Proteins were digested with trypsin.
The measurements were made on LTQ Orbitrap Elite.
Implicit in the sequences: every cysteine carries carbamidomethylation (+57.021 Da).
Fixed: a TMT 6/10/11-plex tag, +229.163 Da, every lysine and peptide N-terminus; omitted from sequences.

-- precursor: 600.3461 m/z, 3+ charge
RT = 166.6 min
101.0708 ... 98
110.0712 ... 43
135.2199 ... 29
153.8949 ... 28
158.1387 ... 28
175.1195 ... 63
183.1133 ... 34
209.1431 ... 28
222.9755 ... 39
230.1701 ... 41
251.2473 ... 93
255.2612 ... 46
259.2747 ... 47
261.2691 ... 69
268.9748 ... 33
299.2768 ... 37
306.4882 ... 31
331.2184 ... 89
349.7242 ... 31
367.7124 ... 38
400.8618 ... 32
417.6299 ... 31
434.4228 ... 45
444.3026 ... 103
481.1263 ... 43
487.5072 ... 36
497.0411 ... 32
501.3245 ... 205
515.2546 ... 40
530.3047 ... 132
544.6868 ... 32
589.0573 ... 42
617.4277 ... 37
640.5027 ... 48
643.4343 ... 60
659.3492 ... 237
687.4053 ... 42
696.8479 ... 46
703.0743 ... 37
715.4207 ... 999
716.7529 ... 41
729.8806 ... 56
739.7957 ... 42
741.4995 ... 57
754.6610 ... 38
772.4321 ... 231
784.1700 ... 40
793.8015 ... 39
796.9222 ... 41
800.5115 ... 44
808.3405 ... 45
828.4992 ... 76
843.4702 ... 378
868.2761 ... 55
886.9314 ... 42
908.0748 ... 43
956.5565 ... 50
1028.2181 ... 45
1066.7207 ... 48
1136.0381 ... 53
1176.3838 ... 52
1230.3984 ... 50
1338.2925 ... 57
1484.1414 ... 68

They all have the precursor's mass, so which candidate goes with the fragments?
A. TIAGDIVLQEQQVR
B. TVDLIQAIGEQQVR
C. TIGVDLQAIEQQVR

C
Compare the matched b and y ions: 5 for A, 4 for B and 11 for C.

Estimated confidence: secure
Interpreted peaks: immonium Q at 101.0708, y(1) at 175.1195, intact tag at 230.1701, b(1) at 331.2184, b(2) at 444.3026, b(3) at 501.3245, y(4) at 530.3047, y(5) at 659.3492, b(5) at 715.4207, y(6) at 772.4321, a(6) at 800.5115, b(6) at 828.4992, y(7) at 843.4702, b(7) at 956.5565